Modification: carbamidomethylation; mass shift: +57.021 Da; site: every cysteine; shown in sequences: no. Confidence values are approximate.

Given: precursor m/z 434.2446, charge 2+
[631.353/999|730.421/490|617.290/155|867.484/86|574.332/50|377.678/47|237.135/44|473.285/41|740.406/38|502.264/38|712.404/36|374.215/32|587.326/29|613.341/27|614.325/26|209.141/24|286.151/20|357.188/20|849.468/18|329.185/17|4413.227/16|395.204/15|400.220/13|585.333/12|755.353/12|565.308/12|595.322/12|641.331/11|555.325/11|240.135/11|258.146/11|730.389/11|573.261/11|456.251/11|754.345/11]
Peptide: HVGTVAAGR, probability 0.99
PTMs: none | Elemental formula: C36H62N14O11 | Cleavages seen: 6 of 8 | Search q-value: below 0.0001 | Order not fixed by the main ion series: A7-R9
Identified fragments:
374.215,y4
473.285,y5 +V
574.332,y6 +T
631.353,y7 +G
730.421,y8 +V
237.135,b2 +HV
395.204,b4 +GT
565.308,b6 +VA
286.151,y3-NH3
357.188,y4-NH3
613.341,y7-H2O
614.325,y7-NH3
712.404,y8-H2O
209.141,a2
867.484,p
240.135,internal VGT-H2O
258.146,internal VGT
329.185,internal GTVA

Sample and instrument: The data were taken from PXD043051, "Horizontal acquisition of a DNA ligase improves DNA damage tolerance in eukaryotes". Organism(s): Adineta vaga. Experimental condition: material: whole animal soluble protein extract. The enzyme used for digestion was trypsin. Spectra were acquired on timsTOF Pro.